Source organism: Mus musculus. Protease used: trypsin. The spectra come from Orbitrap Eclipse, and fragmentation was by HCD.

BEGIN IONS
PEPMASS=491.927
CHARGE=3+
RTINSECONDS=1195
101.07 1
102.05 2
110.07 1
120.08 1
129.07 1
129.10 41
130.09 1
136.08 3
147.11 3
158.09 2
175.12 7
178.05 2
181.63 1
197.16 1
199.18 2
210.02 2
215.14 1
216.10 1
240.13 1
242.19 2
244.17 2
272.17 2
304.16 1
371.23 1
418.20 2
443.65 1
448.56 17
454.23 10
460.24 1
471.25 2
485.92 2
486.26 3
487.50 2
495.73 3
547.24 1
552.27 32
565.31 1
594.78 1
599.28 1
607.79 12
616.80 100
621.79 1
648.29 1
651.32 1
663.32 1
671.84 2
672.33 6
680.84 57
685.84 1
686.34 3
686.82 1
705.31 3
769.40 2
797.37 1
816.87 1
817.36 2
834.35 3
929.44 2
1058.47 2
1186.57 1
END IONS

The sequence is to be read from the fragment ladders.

A neutral mass of 1472.759 Da follows from the precursor at m/z 491.927 with charge 3+.

y ladder from the C-terminus, baseline water + proton = 19.018:
y1 175.12: +156.10 = R
y2 304.16: +129.04 = E
y3 418.20: +114.04 = N
y4 547.24: +129.04 = E
y5 648.29: +101.05 = T
y6 705.31: +57.02 = G
y7 834.35: +129.04 = E
From the last y ion to the intact peptide (MH+): 639.42 = an unassigned stretch

b ions read from the N-terminal end; the starting point is a proton (1.007):
b2 242.19: +241.18 = a gap (could be K + L/I, in either order)
b3 371.23: +129.04 = E

From b 371.23, y 834.35 and the neutral mass: 269.19 = a gap (could be L/I + R, in either order)

The steps fix (241.18 Da)E(269.19 Da)EGTENER, where a mass stands for residues that they leave open.

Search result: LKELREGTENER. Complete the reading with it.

241.18: LK, 241.179 by calculation
269.19: LR, 269.185 by calculation
The peptide's calculated mass is 1472.758 Da.

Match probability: 99%
Peak assignments:
* 175.12 = y1
* 304.16 = y2
* 418.20 = y3
* 547.24 = y4
* 648.29 = y5
* 705.31 = y6
* 834.35 = y7
* 495.73 = y8(2+)
* 552.27 = y9(2+)
* 616.80 = y10(2+)
* 680.84 = y11(2+)
* 454.23 = y11(3+)
* 242.19 = b2
* 371.23 = b3
* 158.09 = y1-NH3
* 607.79 = y10-H2O(2+)
* 671.84 = y11-H2O(2+)
* 672.33 = y11-NH3(2+)
* 485.92 = parent-H2O(3+)
* 486.26 = parent-NH3(3+)
* 102.05 = imm(E)